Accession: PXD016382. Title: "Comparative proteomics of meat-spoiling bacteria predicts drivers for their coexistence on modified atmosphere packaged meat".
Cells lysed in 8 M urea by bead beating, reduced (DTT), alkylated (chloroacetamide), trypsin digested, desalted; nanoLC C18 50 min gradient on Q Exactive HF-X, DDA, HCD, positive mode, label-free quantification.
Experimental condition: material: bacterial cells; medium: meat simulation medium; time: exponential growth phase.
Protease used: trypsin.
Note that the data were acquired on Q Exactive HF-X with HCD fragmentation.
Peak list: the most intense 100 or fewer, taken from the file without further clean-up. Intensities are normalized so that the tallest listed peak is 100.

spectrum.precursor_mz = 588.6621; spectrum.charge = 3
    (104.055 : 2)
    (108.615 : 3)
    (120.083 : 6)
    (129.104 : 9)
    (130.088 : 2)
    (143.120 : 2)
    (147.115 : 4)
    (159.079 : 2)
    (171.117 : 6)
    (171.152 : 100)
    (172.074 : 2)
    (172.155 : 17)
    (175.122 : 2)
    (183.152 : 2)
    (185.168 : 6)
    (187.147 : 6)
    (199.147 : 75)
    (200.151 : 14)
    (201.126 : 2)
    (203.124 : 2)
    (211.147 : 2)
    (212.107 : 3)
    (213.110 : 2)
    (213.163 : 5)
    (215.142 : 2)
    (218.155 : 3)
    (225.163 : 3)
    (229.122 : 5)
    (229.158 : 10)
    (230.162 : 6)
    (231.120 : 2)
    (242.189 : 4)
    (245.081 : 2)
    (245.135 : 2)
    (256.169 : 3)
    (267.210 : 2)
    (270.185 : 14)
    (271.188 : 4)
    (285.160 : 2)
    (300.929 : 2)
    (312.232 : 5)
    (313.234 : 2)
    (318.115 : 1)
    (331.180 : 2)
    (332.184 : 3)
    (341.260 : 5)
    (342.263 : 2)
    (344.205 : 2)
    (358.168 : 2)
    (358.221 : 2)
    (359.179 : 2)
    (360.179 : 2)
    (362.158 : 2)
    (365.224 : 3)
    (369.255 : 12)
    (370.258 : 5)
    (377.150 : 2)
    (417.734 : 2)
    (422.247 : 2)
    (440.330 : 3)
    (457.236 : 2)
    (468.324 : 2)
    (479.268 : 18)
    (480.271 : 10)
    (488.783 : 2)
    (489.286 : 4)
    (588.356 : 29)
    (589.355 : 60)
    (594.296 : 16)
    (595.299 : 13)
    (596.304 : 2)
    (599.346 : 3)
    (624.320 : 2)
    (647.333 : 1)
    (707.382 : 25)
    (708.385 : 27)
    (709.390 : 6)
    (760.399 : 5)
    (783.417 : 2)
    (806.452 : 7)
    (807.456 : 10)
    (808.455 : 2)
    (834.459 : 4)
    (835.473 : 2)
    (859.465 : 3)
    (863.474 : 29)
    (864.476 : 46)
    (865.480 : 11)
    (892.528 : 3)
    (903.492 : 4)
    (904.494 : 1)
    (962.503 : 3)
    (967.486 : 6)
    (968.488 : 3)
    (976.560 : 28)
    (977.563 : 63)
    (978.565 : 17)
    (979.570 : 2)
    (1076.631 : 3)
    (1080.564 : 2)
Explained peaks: y1 147.115, y5 624.320, y8 967.486, y9 1080.564, y13^2+ 783.417, b2 199.147, y1-H2O 129.104, y1-NH3 130.088, y2-H2O 242.189, y8-CH4SO 903.492, a2 171.152, int DEL 358.168, int VDEL 457.236, immonium M 104.055, immonium F 120.083, a2 13C 172.155, b2 13C 200.151, y8-CH4SO 13C 904.494, y8 13C 968.488
Sequence: VVDELKIPVM(+15.99)C(+57.02)FGLK, 90%
Mods: oxidation on M10 and carbamidomethylation on C11 | Elemental formula: C80H134N18O22S2 | Error: +16.0 ppm | Share of listed intensity explained: 29% | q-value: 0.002 | Protein: Thymidine kinase (tdk, A0A1D2LST0) | Taxon: Brochothrix thermosphacta | Neutral mass: 1762.964 Da
Likely also present: VVLGVLDGGFAK/2 at m/z 587.85, with b3 312.232, y3 365.224, b4 369.255, y4 422.247, b5 468.324, y5 479.268, y6 594.296, y7 707.382, y8 806.452, y9 863.474, y10 976.560